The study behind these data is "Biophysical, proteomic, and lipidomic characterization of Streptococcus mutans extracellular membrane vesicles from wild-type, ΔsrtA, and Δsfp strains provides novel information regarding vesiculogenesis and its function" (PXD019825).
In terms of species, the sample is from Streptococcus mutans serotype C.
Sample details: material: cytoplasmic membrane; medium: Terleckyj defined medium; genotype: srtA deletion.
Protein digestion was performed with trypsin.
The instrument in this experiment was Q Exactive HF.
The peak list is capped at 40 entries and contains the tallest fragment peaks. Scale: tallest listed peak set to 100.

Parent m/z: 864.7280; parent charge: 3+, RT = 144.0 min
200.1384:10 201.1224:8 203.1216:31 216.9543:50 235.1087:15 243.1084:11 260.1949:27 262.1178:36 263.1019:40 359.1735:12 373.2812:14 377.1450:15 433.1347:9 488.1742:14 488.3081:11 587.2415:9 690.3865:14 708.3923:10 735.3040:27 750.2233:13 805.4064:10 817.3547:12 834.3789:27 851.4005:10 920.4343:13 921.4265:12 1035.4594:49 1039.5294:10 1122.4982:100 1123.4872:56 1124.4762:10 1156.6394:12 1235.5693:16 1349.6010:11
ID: MVQNFDVFDFNLSDDDMADILK - secure
PTMs: none
Cleavages seen: 13 of 21
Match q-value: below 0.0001
Neutral mass: 2591.162 Da
Fragment matches: internal LS (201.1224), a2 (203.1216), internal FD-CO (235.1087), internal QN (243.1084), y2 (260.1949), internal NF (262.1178), internal FD (263.1019), b3 (359.1735), y3 (373.2812), internal NFD (377.1450), internal DDMA (433.1347), y4 (488.3081), y6 (690.3865), b6 (735.3040), y7 (805.4064), b7-NH3 (817.3547), b7 (834.3789), y8 (920.4343), y9 (1035.4594), y10 (1122.4982), y11 (1235.5693), y12 (1349.6010)